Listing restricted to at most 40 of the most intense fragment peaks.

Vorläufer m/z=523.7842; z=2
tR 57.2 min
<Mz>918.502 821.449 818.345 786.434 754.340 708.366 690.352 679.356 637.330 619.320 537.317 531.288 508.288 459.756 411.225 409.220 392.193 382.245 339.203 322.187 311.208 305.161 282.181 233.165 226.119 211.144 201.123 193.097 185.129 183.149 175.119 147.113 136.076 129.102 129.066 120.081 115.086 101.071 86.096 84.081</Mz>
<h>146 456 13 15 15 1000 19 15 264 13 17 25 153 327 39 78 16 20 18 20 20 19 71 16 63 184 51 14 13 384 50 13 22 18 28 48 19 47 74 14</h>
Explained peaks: 86.096 immonium L/I, 101.071 a(2)+, 120.081 immonium F, 129.066 b(2)+, 175.119 y(1)+, 183.149 int PL-CO, 185.129 int LA, 211.144 int PL, 226.119 b(3)+, 282.181 int APL, 305.161 y(2)-NH3+, 311.208 a(4)+, 322.187 y(2)+, 339.203 b(4)+, 392.193 y(3)-NH3+, 409.220 y(3)+, 411.225 y(7)++, 459.756 y(8)++, 508.288 y(4)+, 619.320 y(5)-H2O+, 637.330 y(5)+, 690.352 y(6)-H2O+, 708.366 y(6)+, 821.449 y(7)+, 918.502 y(8)+
Interpretation: GAPLAEVSFR
Posterior probability: 0.99
Alternatives: nothing close
Calculated mass: 1045.5556 Da
Cleavages seen: 8 of 9
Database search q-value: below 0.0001
Residues the ladder does not order: G1-A2

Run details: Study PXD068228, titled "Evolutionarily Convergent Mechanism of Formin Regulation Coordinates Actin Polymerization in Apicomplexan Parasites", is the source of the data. Organism of origin: Toxoplasma gondii ME49. Bead-bound proteins boiled in reducing buffer, partly separated on 12% Bis-Tris gel, Coomassie-stained, excised, reduced, alkylated, trypsin-digested in gel; 2 h C18 nanoLC on Orbitrap Eclipse, data-dependent HCD MS2. Sample details: strain: ME49; extract: in-gel tryptic digest. The peptides result from digestion with trypsin. Analysis was carried out on Orbitrap Eclipse.